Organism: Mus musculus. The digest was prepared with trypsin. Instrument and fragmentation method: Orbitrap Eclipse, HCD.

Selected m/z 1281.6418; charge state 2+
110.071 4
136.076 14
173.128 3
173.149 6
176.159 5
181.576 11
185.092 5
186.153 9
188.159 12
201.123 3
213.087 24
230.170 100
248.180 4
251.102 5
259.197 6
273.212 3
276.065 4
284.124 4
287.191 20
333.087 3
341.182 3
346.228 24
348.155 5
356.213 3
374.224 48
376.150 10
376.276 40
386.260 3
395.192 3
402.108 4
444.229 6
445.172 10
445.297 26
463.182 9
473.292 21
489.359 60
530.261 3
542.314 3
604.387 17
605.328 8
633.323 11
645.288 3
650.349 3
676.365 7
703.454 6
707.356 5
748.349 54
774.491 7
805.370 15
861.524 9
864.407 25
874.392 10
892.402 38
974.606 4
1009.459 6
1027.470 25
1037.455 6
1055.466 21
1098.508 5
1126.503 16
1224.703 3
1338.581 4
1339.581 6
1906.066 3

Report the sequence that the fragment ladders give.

The neutral mass calculated from the precursor m/z 1281.6418 and charge 2+ is 2561.269 Da.

y ions in order from the C-terminus, measured from water plus a proton (19.018):
y1 376.276: +357.258 = K(+229.16)
y2 489.359: +113.083 = L/I
y3 604.387: +115.028 = D
y4 703.454: +99.067 = V
y5 774.491: +71.037 = A
y6 861.524: +87.033 = S
y7 974.606: +113.082 = L/I
y9 1224.703: +250.097 = maybe S + Y; order not shown
Difference between MH+ and the last y ion: 1337.57 = an unresolved gap

b ions in order from the N-terminus, measured from a proton (1.007):
b1 287.191: +286.184 = G with the terminal +229.16
b2 374.224: +87.033 = S
b3 473.292: +99.068 = V
b4 633.323: +160.031 = C(+57.02)
b5 748.349: +115.026 = D
b6 805.370: +57.021 = G
b7 892.402: +87.032 = S
b8 1055.466: +163.064 = Y
b9 1126.503: +71.037 = A
b11 1338.581: +212.078 = maybe D + P; order not shown

Partial sequence: [+229.1629]-GSVC[+57.0215]DGSYA[212.078 Da][250.097 Da]LSAVDLK[+229.1629]. Leu and Ile weigh the same, so both are written L.

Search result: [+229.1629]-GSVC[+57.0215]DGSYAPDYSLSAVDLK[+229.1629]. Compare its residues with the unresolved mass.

PD weighs 212.080, for the gap of 212.078.
YS weighs 250.095, for the gap of 250.097.
Whole peptide: calculated 2561.273 Da, measured 2561.269.

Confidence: confident, 99%
Peak labels: y1 376.276; y2 489.359; y3 604.387; y4 703.454; y5 774.491; y6 861.524; y7 974.606; y9 1224.703; b1 287.191; b2 374.224; b3 473.292; b4 633.323; b5 748.349; b6 805.370; b7 892.402; b8 1055.466; b9 1126.503; b11 1338.581; b2-H2O 356.213; b7-H2O 874.392; b8-H2O 1037.455; a1 259.197; a2 346.228; a3 445.297; a4 605.328; a7 864.407; a8 1027.470; a9 1098.508; SL-CO internal 173.128; PD-CO internal 185.092; SL internal 201.123; PD internal 213.087; SY internal 251.102; C[+57.0215]D internal 276.065; APD internal 284.124; C[+57.0215]DG internal 333.087; PDY internal 376.150; PDYS internal 463.182; imm Y 136.076; cleaved tag 230.170; b11+i 1339.581